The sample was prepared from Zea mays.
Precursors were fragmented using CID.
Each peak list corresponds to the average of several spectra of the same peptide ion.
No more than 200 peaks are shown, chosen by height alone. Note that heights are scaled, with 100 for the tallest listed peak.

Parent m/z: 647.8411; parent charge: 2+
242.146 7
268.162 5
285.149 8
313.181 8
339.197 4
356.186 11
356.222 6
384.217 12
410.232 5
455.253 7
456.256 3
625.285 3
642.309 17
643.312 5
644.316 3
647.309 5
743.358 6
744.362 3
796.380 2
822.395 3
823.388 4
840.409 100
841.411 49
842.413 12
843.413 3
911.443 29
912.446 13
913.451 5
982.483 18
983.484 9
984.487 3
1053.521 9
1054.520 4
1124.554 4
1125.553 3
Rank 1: VAAAAAPTPGESPR
Match probability: 99%
Modified residues: none | Theoretical neutral mass: 1293.6677 Da | Matched intensity: 92%
Fragment ions:
  242.15 b(3)
  285.15 internal-AAAA
  313.18 b(4)
  356.22 a(5)
  384.22 b(5)
  455.25 b(6)
  456.26 b(6) iso1
  625.29 y(6)-NH3
  642.31 y(6)
  643.31 y(6) iso1
  644.32 y(6) iso2
  743.36 y(7)
  744.36 y(7) iso1
  822.40 y(8)-H2O
  823.39 y(8)-NH3
  840.41 y(8)
  841.41 y(8) iso1
  842.41 y(8) iso2
  843.41 y(8) iso3
  911.44 y(9)
  912.45 y(9) iso1
  913.45 y(9) iso2
  982.48 y(10)
  983.48 y(10) iso1
  984.49 y(10) iso2
  1053.52 y(11)
  1054.52 y(11) iso1
  1124.55 y(12)
  1125.55 y(12) iso1